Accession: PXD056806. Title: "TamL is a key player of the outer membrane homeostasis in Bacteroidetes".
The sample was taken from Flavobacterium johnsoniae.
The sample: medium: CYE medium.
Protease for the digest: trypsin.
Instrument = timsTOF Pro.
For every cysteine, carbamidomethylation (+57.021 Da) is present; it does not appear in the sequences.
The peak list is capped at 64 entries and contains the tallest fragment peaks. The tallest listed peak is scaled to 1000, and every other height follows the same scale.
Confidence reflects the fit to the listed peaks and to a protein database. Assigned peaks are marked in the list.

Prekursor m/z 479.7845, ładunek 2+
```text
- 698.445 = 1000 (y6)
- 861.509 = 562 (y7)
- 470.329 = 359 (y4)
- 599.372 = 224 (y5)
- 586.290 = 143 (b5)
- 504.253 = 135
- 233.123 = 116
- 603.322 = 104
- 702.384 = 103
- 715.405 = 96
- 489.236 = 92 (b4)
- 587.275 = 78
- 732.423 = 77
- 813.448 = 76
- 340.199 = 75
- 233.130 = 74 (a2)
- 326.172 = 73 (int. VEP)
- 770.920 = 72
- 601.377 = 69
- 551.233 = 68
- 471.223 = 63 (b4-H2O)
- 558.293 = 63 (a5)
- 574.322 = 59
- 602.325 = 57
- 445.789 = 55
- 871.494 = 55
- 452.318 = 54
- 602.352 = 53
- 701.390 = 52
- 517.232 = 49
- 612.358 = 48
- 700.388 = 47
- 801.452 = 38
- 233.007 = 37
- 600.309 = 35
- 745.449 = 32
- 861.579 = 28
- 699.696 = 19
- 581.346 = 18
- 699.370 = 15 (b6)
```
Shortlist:
1. PYVEPILK 0.99
PTMs: none
Molecular formula: C47H75N9O12
Explained intensity: 60%
Backbone bonds with an ion: 6 of 7
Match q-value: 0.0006
Precursor neutral mass: 957.554 Da
Residues whose order the peaks leave open: L7-K8